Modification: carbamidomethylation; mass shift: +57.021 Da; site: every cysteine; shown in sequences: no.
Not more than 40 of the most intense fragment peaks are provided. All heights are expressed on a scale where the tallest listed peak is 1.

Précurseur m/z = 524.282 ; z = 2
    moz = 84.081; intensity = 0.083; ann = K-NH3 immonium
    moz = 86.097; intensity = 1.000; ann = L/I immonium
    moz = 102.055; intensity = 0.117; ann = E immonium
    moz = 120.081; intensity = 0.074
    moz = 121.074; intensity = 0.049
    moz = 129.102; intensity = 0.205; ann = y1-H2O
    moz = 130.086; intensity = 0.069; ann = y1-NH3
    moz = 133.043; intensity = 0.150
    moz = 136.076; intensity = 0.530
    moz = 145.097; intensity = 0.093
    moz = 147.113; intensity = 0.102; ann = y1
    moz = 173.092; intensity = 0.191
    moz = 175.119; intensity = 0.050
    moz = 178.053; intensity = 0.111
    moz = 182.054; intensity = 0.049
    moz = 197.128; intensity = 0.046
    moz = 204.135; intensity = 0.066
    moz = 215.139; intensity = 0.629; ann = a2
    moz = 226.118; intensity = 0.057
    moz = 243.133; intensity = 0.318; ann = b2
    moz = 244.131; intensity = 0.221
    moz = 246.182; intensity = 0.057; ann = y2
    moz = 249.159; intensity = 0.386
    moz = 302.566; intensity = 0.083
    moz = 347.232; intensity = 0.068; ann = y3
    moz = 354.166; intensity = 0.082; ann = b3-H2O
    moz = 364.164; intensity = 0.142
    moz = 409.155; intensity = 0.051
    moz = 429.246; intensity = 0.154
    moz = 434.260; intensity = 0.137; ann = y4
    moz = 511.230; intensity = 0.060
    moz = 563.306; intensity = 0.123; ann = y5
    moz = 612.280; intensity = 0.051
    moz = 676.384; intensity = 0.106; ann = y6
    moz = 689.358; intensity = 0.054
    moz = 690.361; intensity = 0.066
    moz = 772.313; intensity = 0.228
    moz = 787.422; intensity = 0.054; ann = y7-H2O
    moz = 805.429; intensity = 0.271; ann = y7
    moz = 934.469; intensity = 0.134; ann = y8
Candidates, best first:
1) LEELESTVK (confidence 99%)
Modified residues: none; Elemental formula: C45H78N10O18; Calculated monoisotopic mass: 1046.5496 Da; Share of listed intensity explained: 55%; Bond coverage: 8 of 8; Precursor neutral mass: 1046.549 Da

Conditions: The sample is from Aspergillus brasiliensis CBS 101740. Conditions of this sample: strain: CBS 101740; material: conidia; treatment: untreated control; dose: 0 J/cm2. Digestion was done with trypsin. The data come from Q Exactive HF.